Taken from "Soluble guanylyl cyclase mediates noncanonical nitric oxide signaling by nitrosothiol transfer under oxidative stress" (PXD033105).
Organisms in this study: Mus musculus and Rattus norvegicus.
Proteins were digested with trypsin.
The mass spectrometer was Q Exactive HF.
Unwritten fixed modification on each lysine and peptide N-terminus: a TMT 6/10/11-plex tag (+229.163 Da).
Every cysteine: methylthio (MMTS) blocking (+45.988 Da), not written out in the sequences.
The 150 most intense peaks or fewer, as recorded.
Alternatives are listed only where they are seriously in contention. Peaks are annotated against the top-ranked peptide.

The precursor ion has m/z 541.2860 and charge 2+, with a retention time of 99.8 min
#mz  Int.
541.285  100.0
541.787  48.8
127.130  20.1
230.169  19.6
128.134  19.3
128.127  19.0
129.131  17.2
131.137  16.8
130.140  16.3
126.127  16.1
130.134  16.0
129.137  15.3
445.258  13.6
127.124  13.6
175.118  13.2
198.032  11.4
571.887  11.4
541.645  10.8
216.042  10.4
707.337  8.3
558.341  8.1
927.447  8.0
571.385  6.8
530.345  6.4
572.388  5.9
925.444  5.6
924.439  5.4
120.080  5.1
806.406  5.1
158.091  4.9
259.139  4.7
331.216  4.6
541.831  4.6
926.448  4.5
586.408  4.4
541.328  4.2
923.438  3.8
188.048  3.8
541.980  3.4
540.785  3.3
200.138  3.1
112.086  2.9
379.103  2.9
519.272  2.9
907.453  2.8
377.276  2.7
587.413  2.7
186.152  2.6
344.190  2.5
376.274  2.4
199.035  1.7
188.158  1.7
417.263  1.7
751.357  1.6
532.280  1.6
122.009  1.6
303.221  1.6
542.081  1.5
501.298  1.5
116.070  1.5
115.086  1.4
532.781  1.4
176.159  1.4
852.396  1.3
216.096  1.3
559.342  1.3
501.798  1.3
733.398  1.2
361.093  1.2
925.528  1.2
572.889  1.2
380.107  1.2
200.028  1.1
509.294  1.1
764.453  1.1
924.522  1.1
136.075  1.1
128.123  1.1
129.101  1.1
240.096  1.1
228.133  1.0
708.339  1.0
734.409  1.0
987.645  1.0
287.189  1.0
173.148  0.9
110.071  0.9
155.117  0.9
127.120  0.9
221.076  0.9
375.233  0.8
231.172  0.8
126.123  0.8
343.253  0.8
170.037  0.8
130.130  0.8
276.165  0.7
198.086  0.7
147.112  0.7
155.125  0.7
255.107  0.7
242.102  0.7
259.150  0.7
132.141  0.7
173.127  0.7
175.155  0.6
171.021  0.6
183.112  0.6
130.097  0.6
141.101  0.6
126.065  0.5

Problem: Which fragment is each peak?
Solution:
175.118: y1
276.165: y2
375.233: y3
751.357: y6
331.216: b1
445.258: b2
558.341: b3
707.337: b4
806.406: b5
907.453: b6
158.091: y1-NH3
259.139: y2-NH3
303.221: a1
417.263: a2
530.345: a3
532.280: parent-H2O++
541.285: parent++
112.086: imm R-NH3
230.169: intact tag
126.123: tag reporter
126.127: tag reporter
127.120: tag reporter
127.124: tag reporter
127.130: tag reporter
128.123: tag reporter
128.127: tag reporter
128.134: tag reporter
129.131: tag reporter
129.137: tag reporter
130.130: tag reporter
130.134: tag reporter
130.140: tag reporter
131.137: tag reporter
132.141: tag reporter isotope
231.172: intact tag isotope
532.781: parent-H2O++ isotope
541.787: parent++ isotope
559.342: b3 isotope
708.339: b4 isotope

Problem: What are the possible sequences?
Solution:
1. TNICVTR: 0.99